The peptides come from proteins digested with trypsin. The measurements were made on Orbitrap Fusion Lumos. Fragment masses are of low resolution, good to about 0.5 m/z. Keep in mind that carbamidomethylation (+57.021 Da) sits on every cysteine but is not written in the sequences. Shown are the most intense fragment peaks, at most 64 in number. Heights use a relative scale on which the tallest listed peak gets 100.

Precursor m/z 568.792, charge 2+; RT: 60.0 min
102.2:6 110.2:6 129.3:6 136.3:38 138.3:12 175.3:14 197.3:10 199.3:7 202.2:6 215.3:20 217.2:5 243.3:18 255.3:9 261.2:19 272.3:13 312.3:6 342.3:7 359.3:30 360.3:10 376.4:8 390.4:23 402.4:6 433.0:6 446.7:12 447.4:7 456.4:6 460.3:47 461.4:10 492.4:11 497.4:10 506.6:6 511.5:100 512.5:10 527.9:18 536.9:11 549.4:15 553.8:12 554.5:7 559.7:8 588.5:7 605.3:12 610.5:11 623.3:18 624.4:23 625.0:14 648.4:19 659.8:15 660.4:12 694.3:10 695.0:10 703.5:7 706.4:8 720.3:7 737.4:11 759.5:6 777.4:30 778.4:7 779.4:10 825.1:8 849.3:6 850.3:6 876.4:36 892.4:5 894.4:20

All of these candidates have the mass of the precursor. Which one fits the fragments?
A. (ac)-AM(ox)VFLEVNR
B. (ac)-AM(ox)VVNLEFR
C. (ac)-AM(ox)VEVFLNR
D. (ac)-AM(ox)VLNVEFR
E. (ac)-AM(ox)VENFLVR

Answer C: (ac)-AM(ox)VEVFLNR. Matches (b and y ions) = 6 for A, 6 for B, 10 for C, 6 for D and 7 for E.

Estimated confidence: probable
Fragment ions: 175.3 -> y1; 402.4 -> y3; 549.4 -> y4; 648.4 -> y5; 777.4 -> y6; 876.4 -> y7; 261.2 -> b2; 759.5 -> y6-H2O; 243.3 -> b2-H2O; 342.3 -> b3-H2O; 559.7 -> precursor-H2O++; 778.4 -> y6 iso1